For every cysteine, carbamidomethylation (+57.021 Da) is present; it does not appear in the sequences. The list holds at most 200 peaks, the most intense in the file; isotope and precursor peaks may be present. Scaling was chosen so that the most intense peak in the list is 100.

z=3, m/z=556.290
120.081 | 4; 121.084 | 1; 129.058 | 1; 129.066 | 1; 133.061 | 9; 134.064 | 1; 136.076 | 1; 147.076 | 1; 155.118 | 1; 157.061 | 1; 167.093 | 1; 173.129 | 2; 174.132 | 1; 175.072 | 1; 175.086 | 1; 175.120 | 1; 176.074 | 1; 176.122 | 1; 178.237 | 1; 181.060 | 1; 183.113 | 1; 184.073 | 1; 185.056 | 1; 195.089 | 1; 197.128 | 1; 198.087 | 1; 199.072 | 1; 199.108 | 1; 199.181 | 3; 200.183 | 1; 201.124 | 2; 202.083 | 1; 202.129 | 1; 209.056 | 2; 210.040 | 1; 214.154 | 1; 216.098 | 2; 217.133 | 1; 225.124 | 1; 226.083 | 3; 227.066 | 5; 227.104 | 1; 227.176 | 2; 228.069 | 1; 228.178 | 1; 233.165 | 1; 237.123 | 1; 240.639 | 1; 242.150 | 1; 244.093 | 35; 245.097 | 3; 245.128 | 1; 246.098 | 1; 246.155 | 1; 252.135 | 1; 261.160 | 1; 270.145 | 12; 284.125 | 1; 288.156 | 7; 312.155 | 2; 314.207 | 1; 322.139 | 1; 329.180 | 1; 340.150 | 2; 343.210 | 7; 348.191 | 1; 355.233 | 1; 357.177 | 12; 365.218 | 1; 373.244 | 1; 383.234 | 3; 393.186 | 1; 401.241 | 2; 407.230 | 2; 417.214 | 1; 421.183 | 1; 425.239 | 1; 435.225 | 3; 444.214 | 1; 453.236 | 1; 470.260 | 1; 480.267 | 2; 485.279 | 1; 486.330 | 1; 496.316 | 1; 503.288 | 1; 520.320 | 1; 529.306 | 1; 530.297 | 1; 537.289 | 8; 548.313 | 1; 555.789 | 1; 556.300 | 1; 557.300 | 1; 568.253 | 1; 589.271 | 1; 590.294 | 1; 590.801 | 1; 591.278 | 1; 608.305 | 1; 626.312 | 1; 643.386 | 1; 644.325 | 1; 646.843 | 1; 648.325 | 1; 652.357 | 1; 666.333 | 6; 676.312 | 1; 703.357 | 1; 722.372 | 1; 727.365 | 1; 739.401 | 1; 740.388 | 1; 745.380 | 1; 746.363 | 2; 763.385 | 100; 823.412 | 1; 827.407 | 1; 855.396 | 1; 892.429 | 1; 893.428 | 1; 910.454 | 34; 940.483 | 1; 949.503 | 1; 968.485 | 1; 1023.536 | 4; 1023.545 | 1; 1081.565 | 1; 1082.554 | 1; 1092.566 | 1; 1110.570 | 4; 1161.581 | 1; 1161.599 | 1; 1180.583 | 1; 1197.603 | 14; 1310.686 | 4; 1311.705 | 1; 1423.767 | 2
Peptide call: DQLLSSLFPEGHPAR
Certainty: firm, 99%
PTMs: none
Chemical formula: C74H115N21O23
Theoretical neutral mass: 1665.8475 Da
Explained intensity: 87%
Backbone bonds with an ion: 13 of 14
Precursor neutral mass: 1665.848 Da
Stretches of unproven order: D1-Q2
What each peak is:
m/z 120.081: immonium F
m/z 121.084: immonium F+i
m/z 147.076: internal SS-CO
m/z 157.061: internal SS-H2O
m/z 167.093: internal GH-CO
m/z 173.129: internal LS-CO
m/z 174.132: internal LS-CO+i
m/z 175.072: internal SS
m/z 175.120: y(1)
m/z 176.074: internal SS+i
m/z 176.122: y(1)+i
m/z 183.113: internal LS-H2O
m/z 195.089: internal GH
m/z 199.108: internal PE-CO
m/z 199.181: internal LL-CO
m/z 200.183: internal LL-CO+i
m/z 201.124: internal LS
m/z 202.129: internal LS+i
m/z 214.154: internal QL-CO
m/z 216.098: a(2)
m/z 217.133: internal FP-CO
m/z 226.083: b(2)-H2O
m/z 227.066: b(2)-NH3
m/z 227.104: internal PE
m/z 227.176: internal LL
m/z 228.069: b(2)-NH3+i
m/z 228.178: internal LL+i
m/z 233.165: internal LF-CO
m/z 240.639: y(4)(2+)
m/z 242.150: internal QL
m/z 244.093: b(2)
m/z 245.097: b(2)+i
m/z 245.128: internal FP
m/z 246.098: b(2)+2i
m/z 246.155: y(2)
m/z 261.160: internal LF
m/z 270.145: internal LSS-H2O
m/z 284.125: internal PEG
m/z 288.156: internal LSS
m/z 314.207: internal LLS
m/z 329.180: a(3)
m/z 340.150: b(3)-NH3
m/z 343.210: y(3)
m/z 348.191: internal SLF
m/z 355.233: internal QLL
m/z 357.177: b(3)
m/z 401.241: internal LLSS
m/z 421.183: internal PEGH
m/z 435.225: internal SSLF
m/z 453.236: b(4)-NH3
m/z 470.260: b(4)
m/z 480.267: y(4)
m/z 537.289: y(5)
m/z 589.271: internal PEGHPA
m/z 590.294: y(11)-H2O(2+)
m/z 590.801: y(11)-H2O(2+)+i
m/z 626.312: b(6)-H2O
m/z 644.325: b(6)
m/z 646.843: y(12)-H2O(2+)
m/z 648.325: y(6)-H2O
m/z 666.333: y(6)
m/z 739.401: b(7)-H2O
m/z 740.388: b(7)-NH3
m/z 745.380: y(7)-H2O
m/z 746.363: y(7)-NH3
m/z 763.385: y(7)
m/z 893.428: y(8)-NH3
m/z 910.454: y(8)
m/z 1023.536: y(9)
m/z 1092.566: y(10)-H2O
m/z 1110.570: y(10)
m/z 1180.583: y(11)-NH3
m/z 1197.603: y(11)
m/z 1310.686: y(12)
m/z 1423.767: y(13)

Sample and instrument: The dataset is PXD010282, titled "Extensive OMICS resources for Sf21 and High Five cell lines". Species in the dataset: Spodoptera frugiperda and Trichoplusia ni. Experimental condition: strain: High Five; material: cells; extract: tryptic peptides, high pH reversed-phase prefractionated; method: MaxQuant Andromeda peak list, HCD FTMS. Digestion protease: trypsin. Multiply charged fragments may be listed at their singly charged m/z, since the data were charge-deconvoluted.